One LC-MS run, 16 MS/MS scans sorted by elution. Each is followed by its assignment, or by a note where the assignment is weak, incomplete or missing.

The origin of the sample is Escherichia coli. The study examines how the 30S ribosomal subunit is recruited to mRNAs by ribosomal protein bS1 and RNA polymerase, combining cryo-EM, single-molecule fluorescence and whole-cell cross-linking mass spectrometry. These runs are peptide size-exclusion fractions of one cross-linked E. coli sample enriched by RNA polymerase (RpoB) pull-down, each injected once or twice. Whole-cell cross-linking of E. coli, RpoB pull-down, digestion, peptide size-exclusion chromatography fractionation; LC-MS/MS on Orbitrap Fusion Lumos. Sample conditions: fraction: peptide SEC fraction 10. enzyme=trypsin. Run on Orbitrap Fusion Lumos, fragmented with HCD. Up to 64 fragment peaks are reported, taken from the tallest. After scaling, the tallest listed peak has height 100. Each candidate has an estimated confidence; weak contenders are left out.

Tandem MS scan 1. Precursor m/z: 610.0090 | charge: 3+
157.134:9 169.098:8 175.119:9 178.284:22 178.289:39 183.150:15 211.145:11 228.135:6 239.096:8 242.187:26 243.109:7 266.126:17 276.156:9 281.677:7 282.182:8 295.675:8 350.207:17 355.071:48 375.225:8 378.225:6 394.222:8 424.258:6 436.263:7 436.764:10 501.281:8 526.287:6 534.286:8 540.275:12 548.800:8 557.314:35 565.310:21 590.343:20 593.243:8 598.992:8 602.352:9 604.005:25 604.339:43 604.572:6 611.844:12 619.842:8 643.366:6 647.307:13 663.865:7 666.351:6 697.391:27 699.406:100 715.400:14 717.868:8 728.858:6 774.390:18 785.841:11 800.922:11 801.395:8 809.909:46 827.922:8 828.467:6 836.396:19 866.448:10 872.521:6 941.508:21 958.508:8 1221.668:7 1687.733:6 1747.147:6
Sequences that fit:
- HQKPVP[Oxidation]ALNQPGGIVEK (65%)
- HQKPVPALNQP[Oxidation]GGIVEK (5%)
- other (30%)
The doubt is over which residue is modified.
Precursor neutral mass: 1827.005 Da
Assigned peaks, taking the likeliest candidate: y(2) (276.156), y(3) (375.225), y(6) (602.352), y(7) (699.406), y(7)++ (350.207), y(9) (941.508), y(12)++ (619.842), b(2) (266.126), b(3) (394.222), b(5) (590.343), b(5)++ (295.675), b(9)++ (501.281), b(10)++ (565.310), prec-H2O+++ (604.005), prec-NH3+++ (604.339), int(GGI) (228.135), int(PGGIV) (424.258)

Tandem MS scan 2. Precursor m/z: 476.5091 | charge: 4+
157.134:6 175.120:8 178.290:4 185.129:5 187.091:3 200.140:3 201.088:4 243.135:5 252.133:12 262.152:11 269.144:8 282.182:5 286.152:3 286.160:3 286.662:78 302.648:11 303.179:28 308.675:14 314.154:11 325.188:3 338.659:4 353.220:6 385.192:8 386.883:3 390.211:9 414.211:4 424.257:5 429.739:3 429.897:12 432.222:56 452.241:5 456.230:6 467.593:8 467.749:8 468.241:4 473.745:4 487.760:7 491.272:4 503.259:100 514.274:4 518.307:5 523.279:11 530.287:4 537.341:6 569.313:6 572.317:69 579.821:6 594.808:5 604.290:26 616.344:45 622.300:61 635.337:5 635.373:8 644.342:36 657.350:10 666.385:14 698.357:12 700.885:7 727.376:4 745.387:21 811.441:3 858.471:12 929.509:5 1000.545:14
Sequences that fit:
- GK[Methyl]NQLTFNQIALEEAGR (35%)
- other (65%)
Precursor neutral mass: 1902.007 Da
Assigned peaks: y(1) (175.120), y(3) (303.179), y(4) (432.222), y(7) (745.387), y(8) (858.471), y(8)++ (429.739), b(2) (200.140), b(9)++ (523.279), b(10)++ (579.821), y(3)-NH3 (286.152), y(4)-H2O (414.211), y(7)-H2O (727.376), b(9)-H2O++ (514.274)

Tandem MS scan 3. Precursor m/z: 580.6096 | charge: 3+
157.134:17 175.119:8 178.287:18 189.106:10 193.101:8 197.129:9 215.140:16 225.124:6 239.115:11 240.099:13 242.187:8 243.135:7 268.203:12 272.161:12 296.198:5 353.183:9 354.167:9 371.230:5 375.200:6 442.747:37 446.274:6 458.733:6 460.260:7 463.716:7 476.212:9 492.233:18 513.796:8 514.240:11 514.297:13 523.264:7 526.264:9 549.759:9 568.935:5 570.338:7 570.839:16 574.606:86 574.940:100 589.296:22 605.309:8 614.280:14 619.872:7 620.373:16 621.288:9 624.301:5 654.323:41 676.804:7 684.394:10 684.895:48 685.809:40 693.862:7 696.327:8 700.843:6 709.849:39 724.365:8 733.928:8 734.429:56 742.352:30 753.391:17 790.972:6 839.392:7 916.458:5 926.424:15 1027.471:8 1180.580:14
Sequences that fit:
- QQIE[Methyl]EATSDYDRE[Methyl]K (60%)
- QQIEE[Methyl]ATSDYDRE[Methyl]K (25%)
- other (15%)
The doubt is over which residue is modified.
From protein: Chaperonin GroEL (groEL, P0A6F7)
Precursor neutral mass: 1738.807 Da
Assigned peaks, taking the likeliest candidate: y(3) (446.274), y(5) (724.365), y(6) (839.392), y(7) (926.424), y(7)++ (463.716), y(8) (1027.471), y(8)++ (514.240), y(9)++ (549.759), y(10)++ (614.280), y(11)++ (685.809), y(12)++ (742.352), y(2)-H2O (272.161), y(11)-H2O++ (676.804), b(2)-H2O (239.115), b(2)-NH3 (240.099), b(3)-NH3 (353.183), b(5)-H2O (624.301), b(6)-NH3 (696.327), prec-H2O+++ (574.606), prec-H2O+++ isotope (574.940)

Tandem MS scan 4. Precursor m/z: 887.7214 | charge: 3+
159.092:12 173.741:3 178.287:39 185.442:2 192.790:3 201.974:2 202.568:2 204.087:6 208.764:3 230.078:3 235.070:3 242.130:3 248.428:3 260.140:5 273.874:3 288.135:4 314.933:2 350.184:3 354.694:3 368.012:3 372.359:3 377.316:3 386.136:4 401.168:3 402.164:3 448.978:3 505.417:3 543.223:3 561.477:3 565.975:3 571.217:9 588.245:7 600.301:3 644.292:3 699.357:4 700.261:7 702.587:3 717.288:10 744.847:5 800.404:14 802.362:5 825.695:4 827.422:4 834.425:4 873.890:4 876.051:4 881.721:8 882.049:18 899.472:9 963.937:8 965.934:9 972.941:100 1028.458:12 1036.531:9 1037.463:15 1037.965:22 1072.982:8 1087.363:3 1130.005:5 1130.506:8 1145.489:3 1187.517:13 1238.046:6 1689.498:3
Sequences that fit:
- WTDNAEPTE[Methyl]DSSDYHVTTSQHAR (85%)
- other (15%)
Explained intensity: 70%
From protein: Translation initiation factor IF-2 (infB, P0A706)
Precursor neutral mass: 2660.142 Da
Stretches of unproven order: P7-T8, S11-D13, T18-R23
Assigned peaks: y(6) (699.357), y(6)++ (350.184), y(7) (800.404), y(8) (899.472), y(9) (1036.531), y(10)++ (600.301), y(13)++ (744.847), y(14)++ (802.362), y(15)++ (873.890), y(17)++ (972.941), y(18)++ (1037.463), y(19)++ (1072.982), y(20)++ (1130.005), y(21)++ (1187.517), y(22)++ (1238.046), y(22)+++ (825.695), b(2) (288.135), b(5) (588.245), b(6) (717.288), y(17)-H2O++ (963.937), y(18)-H2O++ (1028.458), b(5)-NH3 (571.217), b(6)-NH3 (700.261), a(2) (260.140), prec-H2O+++ (881.721), prec-NH3+++ (882.049), int(DN) (230.078), int(TDNA) (402.164), imm W (159.092), y(18)++ isotope (1037.965), y(20)++ isotope (1130.506)

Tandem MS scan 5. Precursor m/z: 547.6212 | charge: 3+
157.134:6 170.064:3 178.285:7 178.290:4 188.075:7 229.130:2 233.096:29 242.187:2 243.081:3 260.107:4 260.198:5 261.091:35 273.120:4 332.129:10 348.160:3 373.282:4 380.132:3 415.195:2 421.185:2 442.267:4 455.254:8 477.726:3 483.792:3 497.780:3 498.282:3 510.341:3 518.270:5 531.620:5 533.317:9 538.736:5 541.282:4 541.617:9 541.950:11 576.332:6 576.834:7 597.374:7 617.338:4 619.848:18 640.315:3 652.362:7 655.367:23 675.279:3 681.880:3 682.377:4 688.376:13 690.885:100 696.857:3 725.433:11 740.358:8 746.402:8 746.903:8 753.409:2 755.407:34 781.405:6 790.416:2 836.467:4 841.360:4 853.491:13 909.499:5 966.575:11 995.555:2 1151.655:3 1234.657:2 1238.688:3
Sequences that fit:
- MQ[Deamidated]AASGQLQQSHLLK (99%)
Explained intensity: 71%
From protein: Large ribosomal subunit protein uL29 (rpmC, P0A7M8)
Precursor neutral mass: 1639.842 Da
Stretches of unproven order: G6-Q7, L14-K15
Assigned peaks: y(2) (260.198), y(3) (373.282), y(4) (510.341), y(5) (597.374), y(6) (725.433), y(7) (853.491), y(8) (966.575), y(8)++ (483.792), y(10) (1151.655), y(10)++ (576.332), y(11) (1238.688), y(11)++ (619.848), y(12)++ (655.367), y(13)++ (690.885), y(14)++ (755.407), b(2) (261.091), b(3) (332.129), b(7) (675.279), y(2)-H2O (242.187), y(7)-NH3 (836.467), y(13)-H2O++ (681.880), y(13)-NH3++ (682.377), y(14)-H2O++ (746.402), b(2)-H2O (243.081), a(2) (233.096), prec-H2O+++ (541.617), prec-NH3+++ (541.950), int(SGQ) (273.120), y(10)++ isotope (576.834), y(14)-H2O++ isotope (746.903)

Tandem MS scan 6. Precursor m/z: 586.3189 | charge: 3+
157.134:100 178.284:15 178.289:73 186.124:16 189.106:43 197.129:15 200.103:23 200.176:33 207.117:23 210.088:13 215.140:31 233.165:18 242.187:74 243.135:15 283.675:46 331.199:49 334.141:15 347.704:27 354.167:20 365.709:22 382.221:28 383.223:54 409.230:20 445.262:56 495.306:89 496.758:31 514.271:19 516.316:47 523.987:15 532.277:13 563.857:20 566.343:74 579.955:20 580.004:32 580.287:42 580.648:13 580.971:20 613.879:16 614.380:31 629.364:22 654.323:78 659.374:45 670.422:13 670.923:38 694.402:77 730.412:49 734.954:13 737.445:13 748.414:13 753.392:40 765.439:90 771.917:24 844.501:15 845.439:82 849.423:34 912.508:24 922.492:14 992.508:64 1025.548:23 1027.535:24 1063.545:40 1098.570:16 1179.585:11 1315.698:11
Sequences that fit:
- RGPAIAQAFDAE[Methyl]GKPSK (90%)
Explained intensity: 52%
From protein: Glycine--tRNA ligase beta subunit (glyS, P67031)
Precursor neutral mass: 1755.935 Da
Stretches of unproven order: R1-A4, G13-K14, P15-K17
Assigned peaks: y(3) (331.199), y(5) (516.316), y(6) (659.374), y(7) (730.412), y(7)++ (365.709), y(8) (845.439), y(9) (992.508), y(9)++ (496.758), y(10) (1063.545), y(10)++ (532.277), b(4) (382.221), b(5) (495.306), b(6) (566.343), b(6)++ (283.675), b(7) (694.402), b(7)++ (347.704), b(8) (765.439), b(8)++ (383.223), b(9) (912.508), b(10) (1027.535), b(10)++ (514.271), b(11) (1098.570), b(8)-NH3 (748.414), b(15)-H2O++ (753.392), a(8) (737.445), prec-NH3+++ (580.648), int(GK) (186.124), int(AQ) (200.103), int(AFD) (334.141)

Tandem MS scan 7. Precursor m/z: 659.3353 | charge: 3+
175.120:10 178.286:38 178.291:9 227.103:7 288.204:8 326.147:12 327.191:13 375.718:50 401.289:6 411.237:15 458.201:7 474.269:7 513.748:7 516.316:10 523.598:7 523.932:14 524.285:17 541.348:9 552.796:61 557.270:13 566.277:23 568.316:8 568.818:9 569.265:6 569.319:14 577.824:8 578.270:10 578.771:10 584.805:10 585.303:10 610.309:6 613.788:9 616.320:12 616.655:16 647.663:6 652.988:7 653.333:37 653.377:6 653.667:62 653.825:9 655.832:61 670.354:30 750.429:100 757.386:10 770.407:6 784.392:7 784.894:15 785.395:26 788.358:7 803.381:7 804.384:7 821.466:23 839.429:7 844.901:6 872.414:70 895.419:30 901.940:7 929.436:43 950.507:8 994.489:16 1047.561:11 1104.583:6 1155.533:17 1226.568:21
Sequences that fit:
- ERGDVISDGPEAPHDILR (98%)
Explained intensity: 68%
From protein: DNA-directed RNA polymerase subunit beta' (rpoC, P0A8T8)
Precursor neutral mass: 1974.984 Da
Termini: one end was not made by the enzyme
Stretches of unproven order: R2-D4
Assigned peaks: y(1) (175.120), y(2) (288.204), y(3) (401.289), y(4) (516.316), y(5) (653.377), y(5)++ (327.191), y(6) (750.429), y(6)++ (375.718), y(7) (821.466), y(7)++ (411.237), y(8) (950.507), y(9) (1047.561), y(9)++ (524.285), y(10) (1104.583), y(10)++ (552.796), y(11)++ (610.309), y(12)++ (653.825), y(17)+++ (616.320), b(4) (458.201), b(5) (557.270), b(6) (670.354), b(7) (757.386), b(8) (872.414), b(9) (929.436), b(10)++ (513.748), b(11) (1155.533), b(11)++ (578.270), b(12) (1226.568), b(12)++ (613.788), b(15)++ (788.358), b(16)++ (844.901), b(3)-NH3 (326.147), b(11)-H2O++ (569.265), prec-H2O+++ (653.333), int(PE) (227.103), b(11)++ isotope (578.771), y(17)+++ isotope (616.655), prec-H2O+++ isotope (653.667)

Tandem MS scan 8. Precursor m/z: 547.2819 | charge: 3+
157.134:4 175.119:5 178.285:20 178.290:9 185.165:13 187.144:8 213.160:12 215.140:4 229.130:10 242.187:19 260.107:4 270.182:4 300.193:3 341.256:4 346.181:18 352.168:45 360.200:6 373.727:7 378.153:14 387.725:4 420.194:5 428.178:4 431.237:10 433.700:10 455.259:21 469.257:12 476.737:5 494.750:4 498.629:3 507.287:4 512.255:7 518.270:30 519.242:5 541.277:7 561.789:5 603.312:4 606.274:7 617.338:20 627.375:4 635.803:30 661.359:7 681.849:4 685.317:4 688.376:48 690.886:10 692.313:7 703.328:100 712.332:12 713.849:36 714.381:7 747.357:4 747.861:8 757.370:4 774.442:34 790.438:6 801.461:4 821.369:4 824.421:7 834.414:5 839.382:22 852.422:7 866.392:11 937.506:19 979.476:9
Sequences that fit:
- IKE[Methyl]ELFYPSNEEK (45%)
- IKEE[Methyl]LFYPSNEEK (45%)
The doubt is over which residue is modified.
From protein: ATP-dependent RNA helicase RhlB (rhlB, Q8XAT4)
Precursor neutral mass: 1638.824 Da
Assigned peaks, taking the likeliest candidate: y(4) (519.242), y(5) (606.274), y(6) (703.328), y(6)++ (352.168), y(7) (866.392), y(7)++ (433.700), b(2) (242.187), b(5) (627.375), b(6) (774.442), b(6)++ (387.725), b(7) (937.506), b(7)++ (469.257), b(12)++ (747.357), y(6)-H2O (685.317), prec-H2O+++ (541.277), int(PSNE) (428.178)

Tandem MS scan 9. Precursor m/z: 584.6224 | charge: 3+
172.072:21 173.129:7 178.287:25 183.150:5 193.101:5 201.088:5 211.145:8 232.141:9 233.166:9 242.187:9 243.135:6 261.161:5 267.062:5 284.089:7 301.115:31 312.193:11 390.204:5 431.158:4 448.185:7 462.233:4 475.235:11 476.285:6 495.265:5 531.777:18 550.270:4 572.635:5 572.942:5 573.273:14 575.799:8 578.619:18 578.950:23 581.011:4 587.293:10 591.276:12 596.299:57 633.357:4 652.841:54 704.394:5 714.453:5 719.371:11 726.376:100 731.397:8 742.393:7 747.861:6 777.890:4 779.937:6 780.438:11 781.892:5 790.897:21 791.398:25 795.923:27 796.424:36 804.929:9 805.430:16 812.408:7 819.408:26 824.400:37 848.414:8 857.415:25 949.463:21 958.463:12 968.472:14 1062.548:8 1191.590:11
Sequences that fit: unidentified
Precursor neutral mass: 1750.845 Da

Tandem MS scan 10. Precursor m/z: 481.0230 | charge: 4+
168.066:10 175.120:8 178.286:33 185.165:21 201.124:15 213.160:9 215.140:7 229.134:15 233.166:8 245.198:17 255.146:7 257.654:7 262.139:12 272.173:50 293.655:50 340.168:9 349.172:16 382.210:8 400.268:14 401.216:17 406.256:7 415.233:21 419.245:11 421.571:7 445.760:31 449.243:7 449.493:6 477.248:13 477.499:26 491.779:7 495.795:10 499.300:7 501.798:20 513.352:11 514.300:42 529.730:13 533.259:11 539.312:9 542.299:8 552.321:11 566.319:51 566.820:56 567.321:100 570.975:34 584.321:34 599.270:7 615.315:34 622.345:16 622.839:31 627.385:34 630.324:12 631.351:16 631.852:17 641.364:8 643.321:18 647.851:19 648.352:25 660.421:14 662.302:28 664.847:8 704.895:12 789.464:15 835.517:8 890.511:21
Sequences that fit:
- IHRPTIGLNEYLIEPR (90%)
Explained intensity: 27%
From protein: Stress response kinase A (srkA, Q8X8H9)
Precursor neutral mass: 1920.063 Da
Termini: one end was not made by the enzyme
Stretches of unproven order: I1-N9
Assigned peaks: y(1) (175.120), y(2) (272.173), y(3) (401.216), y(4) (514.300), y(4)++ (257.654), y(5) (627.385), b(9)++ (501.798), b(10)++ (566.319), b(11)++ (647.851), y(2)-NH3 (255.146), b(10)++ isotope (566.820), b(11)++ isotope (648.352)

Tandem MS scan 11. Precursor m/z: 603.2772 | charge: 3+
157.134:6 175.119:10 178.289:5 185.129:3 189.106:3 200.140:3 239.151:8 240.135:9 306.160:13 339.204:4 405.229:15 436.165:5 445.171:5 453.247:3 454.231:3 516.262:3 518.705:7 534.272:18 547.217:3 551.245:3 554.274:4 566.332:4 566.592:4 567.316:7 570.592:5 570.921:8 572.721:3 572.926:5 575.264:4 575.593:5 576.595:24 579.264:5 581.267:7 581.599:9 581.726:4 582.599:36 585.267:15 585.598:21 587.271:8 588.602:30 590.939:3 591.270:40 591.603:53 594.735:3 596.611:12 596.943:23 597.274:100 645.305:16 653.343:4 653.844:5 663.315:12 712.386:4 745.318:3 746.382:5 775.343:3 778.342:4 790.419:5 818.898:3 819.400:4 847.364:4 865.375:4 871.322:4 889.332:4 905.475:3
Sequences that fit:
- QKVDLSTFSDEEVMR and an aluminium ion in place of three protons (+23.958 Da), position not fixed by the fragments (90%)
From protein: DNA-directed RNA polymerase subunit beta (rpoB, P0A8V4)
Precursor neutral mass: 1806.810 Da
Assigned peaks: y(1) (175.119), y(2) (306.160), y(3) (405.229), y(4) (534.272), y(5) (663.315), y(7) (889.332), y(7)++ (445.171), y(8)++ (518.705), y(4)-H2O (516.262), y(5)-H2O (645.305), y(7)-H2O (871.322), y(7)-H2O++ (436.165), b(2)-H2O (239.151), b(2)-NH3 (240.135), b(3)-NH3 (339.204), b(4)-H2O (453.247), b(4)-NH3 (454.231), b(5)-H2O (566.332), b(5)-NH3 (567.316), prec-H2O+++ (597.274)

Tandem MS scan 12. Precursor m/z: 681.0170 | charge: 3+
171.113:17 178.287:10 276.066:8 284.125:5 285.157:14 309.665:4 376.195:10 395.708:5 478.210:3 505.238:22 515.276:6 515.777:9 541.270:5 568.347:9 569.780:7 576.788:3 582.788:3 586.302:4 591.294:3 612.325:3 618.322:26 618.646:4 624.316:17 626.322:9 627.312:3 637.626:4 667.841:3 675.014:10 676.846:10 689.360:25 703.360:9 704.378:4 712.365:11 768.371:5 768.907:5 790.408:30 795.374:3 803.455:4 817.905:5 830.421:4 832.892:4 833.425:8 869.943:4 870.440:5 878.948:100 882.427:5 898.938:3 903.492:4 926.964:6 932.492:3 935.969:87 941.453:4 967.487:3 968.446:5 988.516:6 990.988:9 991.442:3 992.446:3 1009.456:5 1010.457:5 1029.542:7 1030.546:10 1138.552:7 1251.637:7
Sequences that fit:
- AVNPNIRDDE[Methyl]LTAIESNR (35%)
- AVNPNIR[Methyl]DDELTAIESNR (20%)
- AVNPNIRD[Methyl]DELTAIESNR (15%)
- AVNPNIRDD[Methyl]ELTAIESNR (15%)
The doubt is over which residue is modified.
From protein: RNA polymerase-associated protein RapA (rapA, P60241)
Precursor neutral mass: 2040.029 Da
Assigned peaks, taking the likeliest candidate: y(3) (376.195), y(4) (505.238), y(5) (618.322), y(5)++ (309.665), y(6) (689.360), y(7) (790.408), y(7)++ (395.708), y(8) (903.492), y(14)++ (830.421), y(15)++ (878.948), y(15)+++ (586.302), y(16)++ (935.969), y(16)+++ (624.316), b(2) (171.113), b(3) (285.157), b(10) (1138.552), b(10)++ (569.780), b(11) (1251.637), b(11)++ (626.322), b(12)++ (676.846), b(13)++ (712.365), b(14)++ (768.907), b(15)++ (833.425), y(15)-H2O++ (869.943), y(15)-NH3++ (870.440), y(16)-H2O++ (926.964), b(12)-H2O++ (667.841), b(13)-H2O++ (703.360), prec-H2O+++ (675.014)

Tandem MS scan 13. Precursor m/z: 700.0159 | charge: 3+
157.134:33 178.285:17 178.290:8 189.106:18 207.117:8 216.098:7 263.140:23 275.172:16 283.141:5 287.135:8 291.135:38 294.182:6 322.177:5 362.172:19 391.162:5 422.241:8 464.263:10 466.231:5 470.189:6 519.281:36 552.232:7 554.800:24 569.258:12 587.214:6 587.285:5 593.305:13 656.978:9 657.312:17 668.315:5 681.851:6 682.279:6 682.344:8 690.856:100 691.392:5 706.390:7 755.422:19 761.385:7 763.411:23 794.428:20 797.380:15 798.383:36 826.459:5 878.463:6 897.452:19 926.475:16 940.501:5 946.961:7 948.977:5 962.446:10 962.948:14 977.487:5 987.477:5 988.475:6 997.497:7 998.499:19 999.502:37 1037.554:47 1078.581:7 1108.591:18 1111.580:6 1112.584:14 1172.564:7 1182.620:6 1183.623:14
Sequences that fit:
- KFIEQDPEGQYGLEAAFR (90%)
Explained intensity: 13%
From protein: DNA-directed RNA polymerase subunit beta (rpoB, P0A8V4)
Precursor neutral mass: 2097.026 Da
Termini: one end was not made by the enzyme
Stretches of unproven order: F2-D6, P7-E8, G9-Q10, A15-R18
Assigned peaks: y(4) (464.263), y(5) (593.305), y(6) (706.390), y(7) (763.411), y(8) (926.475), y(17)+++ (657.312), b(6) (761.385), b(8) (987.477), b(10) (1172.564), b(11)++ (668.315), b(8) isotope (988.475)

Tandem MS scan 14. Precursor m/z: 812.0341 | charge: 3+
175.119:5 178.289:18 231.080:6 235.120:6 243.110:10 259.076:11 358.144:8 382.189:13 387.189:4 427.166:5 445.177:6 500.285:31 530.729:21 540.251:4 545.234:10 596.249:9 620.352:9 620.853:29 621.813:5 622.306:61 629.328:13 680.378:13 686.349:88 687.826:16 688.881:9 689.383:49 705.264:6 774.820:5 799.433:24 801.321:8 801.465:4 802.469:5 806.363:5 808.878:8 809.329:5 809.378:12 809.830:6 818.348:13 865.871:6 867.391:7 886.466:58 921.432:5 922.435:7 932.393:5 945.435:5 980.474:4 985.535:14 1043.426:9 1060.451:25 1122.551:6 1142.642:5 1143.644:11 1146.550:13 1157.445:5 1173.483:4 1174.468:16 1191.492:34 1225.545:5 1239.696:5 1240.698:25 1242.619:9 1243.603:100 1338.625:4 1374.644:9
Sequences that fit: no confident match
Precursor neutral mass: 2433.080 Da

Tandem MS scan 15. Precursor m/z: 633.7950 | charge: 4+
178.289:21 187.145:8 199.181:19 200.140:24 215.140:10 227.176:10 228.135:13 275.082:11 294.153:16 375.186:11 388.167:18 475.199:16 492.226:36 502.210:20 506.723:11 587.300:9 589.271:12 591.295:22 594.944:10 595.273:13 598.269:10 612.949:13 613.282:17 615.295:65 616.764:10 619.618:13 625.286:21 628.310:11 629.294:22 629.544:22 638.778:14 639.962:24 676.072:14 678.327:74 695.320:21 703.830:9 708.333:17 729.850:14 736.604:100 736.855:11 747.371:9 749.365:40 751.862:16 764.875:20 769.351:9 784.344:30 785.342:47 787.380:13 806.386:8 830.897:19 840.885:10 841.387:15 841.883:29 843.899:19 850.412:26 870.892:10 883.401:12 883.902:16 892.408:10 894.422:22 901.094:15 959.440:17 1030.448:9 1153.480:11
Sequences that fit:
- NLC[Carbamidomethyl]NIPC[Carbamidomethyl]SALLSSDITASVNC[Carbamidomethyl]AK with an aluminium ion in place of three protons (+23.958 Da) (unlocalised) (90%)
From protein: Lysozyme C (LYZ, P00698)
Precursor neutral mass: 2531.151 Da
Assigned peaks: y(4) (492.226), y(5) (591.295), y(6) (678.327), y(7) (749.365), y(7)++ (375.186), y(8) (850.412), y(12)++ (638.778), y(13)++ (695.320), y(14)++ (751.862), y(15)++ (787.380), y(16)++ (830.897), y(18)++ (959.440), b(2) (228.135), b(3) (388.167), b(4) (502.210), b(5) (615.295), b(9) (1030.448), y(4)-NH3 (475.199), b(5)-NH3 (598.269), a(2) (200.140), a(5) (587.300), prec-H2O++++ (629.294), prec-NH3++++ (629.544), int(IT-CO) (187.145), int(LL-CO) (199.181), int(IT) (215.140), int(LL) (227.176), int(C[Carbamidomethyl]N) (275.082)

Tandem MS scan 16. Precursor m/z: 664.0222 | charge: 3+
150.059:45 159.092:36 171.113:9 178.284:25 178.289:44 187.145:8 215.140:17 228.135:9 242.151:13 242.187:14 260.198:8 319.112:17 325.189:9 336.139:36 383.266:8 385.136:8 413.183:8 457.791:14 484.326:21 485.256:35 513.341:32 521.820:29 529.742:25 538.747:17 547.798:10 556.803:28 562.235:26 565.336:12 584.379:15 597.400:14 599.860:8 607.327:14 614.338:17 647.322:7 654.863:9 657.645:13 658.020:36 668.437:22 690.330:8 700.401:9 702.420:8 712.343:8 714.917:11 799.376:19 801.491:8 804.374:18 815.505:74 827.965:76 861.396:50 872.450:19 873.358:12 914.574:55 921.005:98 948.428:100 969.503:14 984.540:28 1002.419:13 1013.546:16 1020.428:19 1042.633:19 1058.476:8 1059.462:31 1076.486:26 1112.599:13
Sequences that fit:
- IKLLEAFVQSGNKPEWM (99%)
Explained intensity: 62%
From protein: DNA-directed RNA polymerase subunit beta' (rpoC, P0A8T8)
Precursor neutral mass: 1989.045 Da
Termini: one end was not made by the enzyme
Stretches of unproven order: I1-K2, L3-E5, P14-E15
Assigned peaks: y(1) (150.059), y(2) (336.139), y(4) (562.235), y(5) (690.330), y(6) (804.374), y(7) (861.396), y(8) (948.428), y(9) (1076.486), y(9)++ (538.747), b(2) (242.187), b(5) (597.400), b(6) (668.437), b(7) (815.505), b(8) (914.574), b(8)++ (457.791), b(9) (1042.633), b(9)++ (521.820), b(10)++ (565.336), b(13)++ (714.917), b(15)++ (827.965), b(16)++ (921.005), y(9)-H2O (1058.476), y(9)-NH3 (1059.462), y(9)-H2O++ (529.742), prec-H2O+++ (658.020), int(VQ) (228.135), int(PEW) (413.183), imm W (159.092)